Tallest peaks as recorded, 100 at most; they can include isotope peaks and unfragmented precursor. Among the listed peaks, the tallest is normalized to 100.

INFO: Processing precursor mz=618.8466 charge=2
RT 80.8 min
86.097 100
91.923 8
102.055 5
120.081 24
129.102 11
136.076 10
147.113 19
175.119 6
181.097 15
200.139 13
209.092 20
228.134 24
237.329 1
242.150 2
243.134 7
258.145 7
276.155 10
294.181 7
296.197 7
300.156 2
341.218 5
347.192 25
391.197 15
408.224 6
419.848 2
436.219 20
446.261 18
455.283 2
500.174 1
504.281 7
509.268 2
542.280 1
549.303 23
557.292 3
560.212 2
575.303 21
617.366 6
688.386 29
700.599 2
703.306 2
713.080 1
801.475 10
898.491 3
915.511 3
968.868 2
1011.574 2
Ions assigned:
  86.10 L/I immonium
  688.39 y_6
  347.19 y_3
  228.13 LN internal
  549.30 b_5
  575.30 y_5
  209.09 b_2
  436.22 b_4
  147.11 y_1
  446.26 y_4
  181.10 a_2
  200.14 LN-CO internal
  129.10 y_1-H2O
  801.48 y_7
  276.16 y_2
  294.18 a_3
  243.13 LE internal
  258.15 y_2-H2O
  408.22 a_4
  102.06 E immonium
  341.22 LNL internal
  915.51 y_8
  898.49 y_8-NH3
  557.29 y_5-H2O
  1011.57 y_9-NH3
  300.16 EVA internal
  455.28 LLEV internal
Proposed sequence: [Gln->pyro-Glu]-QPLNLLEVAEK 0.99
Elemental formula: C56H93N13O18
Theoretical neutral mass: 1235.6762 Da
Precursor error: +2.0 ppm
Share of listed intensity explained: 80%
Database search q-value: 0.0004
Neutral mass: 1235.679 Da
Order not shown by the fragments: Q1-P2

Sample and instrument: Peptides were produced with trypsin as the protease. Instrument used: Q Exactive HF.